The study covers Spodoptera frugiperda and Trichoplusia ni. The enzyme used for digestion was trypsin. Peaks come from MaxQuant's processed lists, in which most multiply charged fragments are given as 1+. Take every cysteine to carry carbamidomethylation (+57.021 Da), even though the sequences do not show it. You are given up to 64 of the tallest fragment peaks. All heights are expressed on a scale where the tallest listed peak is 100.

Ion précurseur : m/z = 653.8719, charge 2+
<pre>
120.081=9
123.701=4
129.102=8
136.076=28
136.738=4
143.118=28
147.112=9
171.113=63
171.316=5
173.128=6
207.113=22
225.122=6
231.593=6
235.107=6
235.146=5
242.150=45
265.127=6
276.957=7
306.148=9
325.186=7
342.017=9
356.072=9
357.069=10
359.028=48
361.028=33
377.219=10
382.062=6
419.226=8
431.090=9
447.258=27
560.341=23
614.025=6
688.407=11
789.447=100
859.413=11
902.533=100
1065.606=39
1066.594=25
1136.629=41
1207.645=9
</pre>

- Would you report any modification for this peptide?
  No, none to report.

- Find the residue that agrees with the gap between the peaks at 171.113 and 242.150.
  The step is 71.037; alanine (A) has residue mass 71.037 and matches it.

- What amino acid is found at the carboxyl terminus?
  It is lysine (K).

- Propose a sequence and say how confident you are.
  VAAYLTQLSNVK (confidence 99%)

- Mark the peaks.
  147.11 y1; 447.26 y4; 560.34 y5; 688.41 y6; 789.45 y7; 902.53 y8; 1065.61 y9; 1136.63 y10; 171.11 b2; 242.15 b3; 129.10 y1-H2O; 143.12 a2; 207.11 internal-AY-CO; 235.11 internal-AY; 136.08 immonium Y